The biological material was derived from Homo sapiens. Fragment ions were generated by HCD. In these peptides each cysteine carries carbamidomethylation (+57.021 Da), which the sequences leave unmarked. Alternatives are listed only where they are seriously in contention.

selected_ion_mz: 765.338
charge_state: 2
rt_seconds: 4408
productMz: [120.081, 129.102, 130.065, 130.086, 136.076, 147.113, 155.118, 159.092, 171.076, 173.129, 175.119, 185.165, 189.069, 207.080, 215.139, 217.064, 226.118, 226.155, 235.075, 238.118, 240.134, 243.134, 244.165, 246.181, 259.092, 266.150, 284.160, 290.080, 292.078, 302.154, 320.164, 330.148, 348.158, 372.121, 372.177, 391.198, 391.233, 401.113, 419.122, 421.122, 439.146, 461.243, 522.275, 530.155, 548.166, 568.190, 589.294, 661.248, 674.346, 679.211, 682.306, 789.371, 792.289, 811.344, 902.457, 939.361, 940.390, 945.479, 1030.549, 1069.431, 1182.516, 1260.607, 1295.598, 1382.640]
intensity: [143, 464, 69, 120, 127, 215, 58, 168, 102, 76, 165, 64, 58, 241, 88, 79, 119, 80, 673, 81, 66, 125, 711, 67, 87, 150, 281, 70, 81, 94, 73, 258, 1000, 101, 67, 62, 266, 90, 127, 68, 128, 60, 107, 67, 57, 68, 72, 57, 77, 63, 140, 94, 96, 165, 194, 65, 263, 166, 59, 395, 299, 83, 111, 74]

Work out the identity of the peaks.
y1 +K: 147.113
y2 +P: 244.165
y3 +F: 391.233
y4 +M: 522.275
y5 +C: 682.306
y6 +E: 811.344
y7 +E: 940.390
y8 +E: 1069.431
y9 +L: 1182.516
y10 +I: 1295.598
y11 +S: 1382.640
b2 +M[+15.9949]S: 235.075
b3 +I: 348.158
b4 +L: 461.243
y1-H2O: 129.102
y1-NH3: 130.086
y2-H2O: 226.155
b2-CH4SO: 171.076
b2-H2O: 217.064
b3-CH4SO: 284.160
b3-H2O: 330.148
a2: 207.080
a3: 320.164
int. LE-CO: 215.139
int. LE: 243.134
int. EE: 259.092
int. EC: 290.080
int. CM: 292.078
int. LEE: 372.177
int. EEC-H2O: 401.113
int. EEC: 419.122
int. ECM: 421.122
int. CMF: 439.146
int. EEEC: 548.166
int. ECMF: 568.190
F immonium: 120.081

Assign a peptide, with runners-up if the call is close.
M[+15.9949]SILEEECMFPK
Confidence: 99%

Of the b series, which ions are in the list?
b2, b3 and b4.

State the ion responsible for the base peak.
Ion: b3. m/z: 348.158. Corresponds to the first 3 residues (MSI), charge 1+.